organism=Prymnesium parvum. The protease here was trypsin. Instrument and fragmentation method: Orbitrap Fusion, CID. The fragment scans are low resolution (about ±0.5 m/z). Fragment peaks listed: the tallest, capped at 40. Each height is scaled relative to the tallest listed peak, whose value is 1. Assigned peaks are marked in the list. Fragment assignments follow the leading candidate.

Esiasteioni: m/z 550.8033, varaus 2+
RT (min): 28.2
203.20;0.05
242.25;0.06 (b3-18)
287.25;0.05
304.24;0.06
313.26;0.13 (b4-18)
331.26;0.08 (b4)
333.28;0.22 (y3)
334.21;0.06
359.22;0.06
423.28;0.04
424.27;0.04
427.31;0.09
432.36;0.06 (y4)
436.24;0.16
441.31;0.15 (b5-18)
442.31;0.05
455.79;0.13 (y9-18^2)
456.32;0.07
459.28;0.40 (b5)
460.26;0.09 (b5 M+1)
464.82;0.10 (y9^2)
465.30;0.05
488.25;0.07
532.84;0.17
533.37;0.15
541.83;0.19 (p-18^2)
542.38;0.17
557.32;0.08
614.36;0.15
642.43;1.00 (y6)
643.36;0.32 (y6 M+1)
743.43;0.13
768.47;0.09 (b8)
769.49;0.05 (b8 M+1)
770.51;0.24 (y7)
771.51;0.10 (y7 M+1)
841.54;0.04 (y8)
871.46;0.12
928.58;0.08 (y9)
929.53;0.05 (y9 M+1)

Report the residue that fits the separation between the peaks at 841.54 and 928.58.
A gap of 87.04 fits serine (S), residue mass 87.03.

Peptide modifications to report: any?
None.

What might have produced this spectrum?
ATSAQPIVSAR [0.99]

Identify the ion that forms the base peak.
The peak at m/z 642.43 belongs to y6, i.e. the last 6 residues (PIVSAR), charge 1+.

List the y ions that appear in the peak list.
y3, y4, y6, y7, y8 and y9.

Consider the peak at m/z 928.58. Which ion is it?
The peak at m/z 928.58 is the ion y9, which here means the last 9 residues (SAQPIVSAR), charge 1+.